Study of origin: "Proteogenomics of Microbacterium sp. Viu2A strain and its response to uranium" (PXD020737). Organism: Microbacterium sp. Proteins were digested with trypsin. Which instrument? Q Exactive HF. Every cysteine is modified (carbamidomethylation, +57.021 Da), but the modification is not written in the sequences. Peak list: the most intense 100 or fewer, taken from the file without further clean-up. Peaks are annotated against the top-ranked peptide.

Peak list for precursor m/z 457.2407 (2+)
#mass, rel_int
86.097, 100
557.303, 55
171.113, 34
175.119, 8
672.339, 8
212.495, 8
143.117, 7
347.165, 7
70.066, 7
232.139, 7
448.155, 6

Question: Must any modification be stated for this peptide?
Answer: No, nothing to report.

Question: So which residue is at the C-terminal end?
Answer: The residue is arginine (R).

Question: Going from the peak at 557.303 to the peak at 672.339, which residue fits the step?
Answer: The residue mass of aspartate (D) is 115.027, which matches the gap of 115.036.

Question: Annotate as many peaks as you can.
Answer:
imm. P	70.07
imm. L/I	86.10
a2	143.12
b2	171.11
y1	175.12
y3	347.17
y5	557.30
y6	672.34

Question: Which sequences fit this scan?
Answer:
1. LGADPLGDR | 0.99